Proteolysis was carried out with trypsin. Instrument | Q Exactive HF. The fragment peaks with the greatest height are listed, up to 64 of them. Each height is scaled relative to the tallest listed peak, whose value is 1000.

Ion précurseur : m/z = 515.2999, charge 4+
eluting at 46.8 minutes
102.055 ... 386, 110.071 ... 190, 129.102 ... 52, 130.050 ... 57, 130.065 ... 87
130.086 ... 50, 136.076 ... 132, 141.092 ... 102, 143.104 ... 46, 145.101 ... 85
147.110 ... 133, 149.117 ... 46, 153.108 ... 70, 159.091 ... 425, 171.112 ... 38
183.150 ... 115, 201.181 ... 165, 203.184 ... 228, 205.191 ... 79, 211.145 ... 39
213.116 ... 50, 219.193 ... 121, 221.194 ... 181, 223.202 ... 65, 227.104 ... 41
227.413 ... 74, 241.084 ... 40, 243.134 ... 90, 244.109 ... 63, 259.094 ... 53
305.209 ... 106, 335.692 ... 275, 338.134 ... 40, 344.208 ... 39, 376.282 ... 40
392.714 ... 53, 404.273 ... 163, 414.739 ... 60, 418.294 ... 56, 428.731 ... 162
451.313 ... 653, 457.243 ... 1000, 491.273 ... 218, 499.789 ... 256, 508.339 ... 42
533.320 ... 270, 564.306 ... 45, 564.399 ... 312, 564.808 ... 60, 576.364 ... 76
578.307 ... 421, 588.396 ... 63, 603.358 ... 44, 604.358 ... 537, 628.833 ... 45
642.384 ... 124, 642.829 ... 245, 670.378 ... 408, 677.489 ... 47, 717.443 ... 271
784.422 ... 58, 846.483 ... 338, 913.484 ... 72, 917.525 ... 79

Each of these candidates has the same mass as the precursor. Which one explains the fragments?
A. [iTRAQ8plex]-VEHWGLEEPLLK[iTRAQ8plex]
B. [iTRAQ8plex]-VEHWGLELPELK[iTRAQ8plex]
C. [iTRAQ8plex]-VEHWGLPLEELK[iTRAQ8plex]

Pick A, [iTRAQ8plex]-VEHWGLEEPLLK[iTRAQ8plex]. How many b and y ions does each candidate match? 12 for A, 10 for B and 9 for C.

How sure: confident
Assigned peaks: 102.055 (E immonium), 110.071 (H immonium), 159.091 (W immonium), 171.112 (internal-GL), 183.150 (internal-PL-CO), 211.145 (internal-PL), 243.134 (internal-LE), 244.109 (internal-WG), 305.209 (cleaved tag), 335.692 (b3++), 376.282 (a1), 404.273 (b1), 428.731 (b4++), 451.313 (y1), 457.243 (b5++), 533.320 (b2), 564.399 (y2), 578.307 (b7++), 642.384 (a3), 642.829 (b8++), 670.378 (b3), 677.489 (y3), 913.484 (b5)